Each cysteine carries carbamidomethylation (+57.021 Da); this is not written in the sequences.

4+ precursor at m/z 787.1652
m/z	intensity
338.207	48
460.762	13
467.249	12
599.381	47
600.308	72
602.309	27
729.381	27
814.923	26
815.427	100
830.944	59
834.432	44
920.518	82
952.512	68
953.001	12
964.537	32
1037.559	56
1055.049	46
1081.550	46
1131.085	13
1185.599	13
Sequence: (-17.03)-QILEASGQKVPESKPIFEFNPSHPLIEK
Confidence in the match: 90%
Formula: C145H225N35O43 | Calculated mass: 3144.6496 Da | Backbone bonds with an ion: 7 of 27 | From protein: Chaperone protein HtpG (htpG, Q88FB9) | Protein positions: 559-586 | Observed mass: 3144.632 Da | Residues whose order the peaks leave open: Q1-L3, A5-V10, P11-K14, P15-I16, F17-N20, P21-H23, P24-K28
Peak assignments:
338.207 b3
460.762 y8^2
467.249 b4
599.381 y5
729.381 y12^2
834.432 y14^2
920.518 y8
1037.559 b10
1055.049 y18^2

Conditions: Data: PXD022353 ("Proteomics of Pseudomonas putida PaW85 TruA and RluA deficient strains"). Taxon: Pseudomonas putida KT2440. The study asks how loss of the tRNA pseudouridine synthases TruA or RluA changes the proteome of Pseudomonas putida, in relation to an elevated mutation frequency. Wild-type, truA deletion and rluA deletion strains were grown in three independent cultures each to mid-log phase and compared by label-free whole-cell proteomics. Conditions of this sample: strain: PaW85 (KT2440 isogenic); material: whole cells; genotype: truA deletion; medium: M9 glucose + casamino acids; time: mid-log phase. Protease: trypsin. For these measurements the instrument was LTQ Orbitrap XL.